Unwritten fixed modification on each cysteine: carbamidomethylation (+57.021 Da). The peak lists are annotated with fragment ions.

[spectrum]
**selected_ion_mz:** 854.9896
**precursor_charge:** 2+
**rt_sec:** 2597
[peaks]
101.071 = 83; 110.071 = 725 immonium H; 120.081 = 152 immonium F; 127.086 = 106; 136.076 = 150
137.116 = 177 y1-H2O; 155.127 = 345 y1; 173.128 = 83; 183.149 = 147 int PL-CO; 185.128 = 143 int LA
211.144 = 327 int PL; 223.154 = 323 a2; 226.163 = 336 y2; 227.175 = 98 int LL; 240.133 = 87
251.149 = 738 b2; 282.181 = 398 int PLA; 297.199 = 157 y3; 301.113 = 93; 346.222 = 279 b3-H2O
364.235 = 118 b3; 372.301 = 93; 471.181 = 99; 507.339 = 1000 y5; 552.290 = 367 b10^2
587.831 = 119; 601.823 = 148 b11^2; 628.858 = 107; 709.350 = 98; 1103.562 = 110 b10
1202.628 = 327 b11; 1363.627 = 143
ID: HLLVNHFNAGVPLAAK[Label:13C(6)15N(2)]
ID confidence: strong, 90%
Mods: a heavy SILAC label on K16 | Chemical formula: C73[13C]6H125N21[15N]2O19 | Cleavages seen: 7 of 15 | From protein: Nuclear apoptosis-inducing factor 1 (NAIF1, Q69YI7) | Location: 29-44

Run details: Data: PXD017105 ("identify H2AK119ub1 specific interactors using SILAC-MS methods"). The biological material was derived from Homo sapiens. Experimental condition: strain: HEK293T; material: nuclear extract pull-down; extract: mononucleosome pull-down, in-gel digest; bait: H2AK119ub1 mononucleosome and unmodified H2A mononucleosome mixed. enzyme=trypsin. For these measurements the instrument was Q Exactive and fragmentation was done by HCD.